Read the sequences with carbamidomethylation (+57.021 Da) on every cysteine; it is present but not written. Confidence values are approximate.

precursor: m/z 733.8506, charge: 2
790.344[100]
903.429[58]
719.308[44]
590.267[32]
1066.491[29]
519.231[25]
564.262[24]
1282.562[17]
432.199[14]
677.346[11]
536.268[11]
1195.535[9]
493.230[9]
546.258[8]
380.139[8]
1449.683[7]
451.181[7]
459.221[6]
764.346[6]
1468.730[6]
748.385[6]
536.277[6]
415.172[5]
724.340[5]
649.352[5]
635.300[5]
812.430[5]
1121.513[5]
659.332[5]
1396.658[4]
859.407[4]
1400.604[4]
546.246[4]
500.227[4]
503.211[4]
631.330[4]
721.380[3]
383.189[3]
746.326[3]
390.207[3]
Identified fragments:
432.199  y3
519.231  y4
590.267  y5
719.308  y6
790.344  y7
903.429  y8
1066.491  y9
1195.535  y10
1282.562  y11
564.262  b5
677.346  b6
748.385  b7
415.172  y3-NH3
383.189  b4-H2O
546.246  b5-H2O
659.332  b6-H2O
859.407  b8-H2O
536.268  a5
649.352  a6
380.139  int. SEY
Top hit: ALSEYLAEASPCR
Match probability: 99%
Modified residues: only the fixed ones
Calculated mass: 1465.6871 Da
Precursor mass error: -0.3 ppm
Intensity explained: 80%
Backbone bonds with an ion: 9 of 12
Source protein: Complement component C8 beta chain (LOC116045616, A0A8D0AA01)
Neutral mass: 1465.687 Da
Residues the ladder does not order: A1-L2, P11-R13

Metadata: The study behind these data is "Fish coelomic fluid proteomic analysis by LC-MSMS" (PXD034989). The proteins were cleaved with trypsin. Instrument = timsTOF Pro.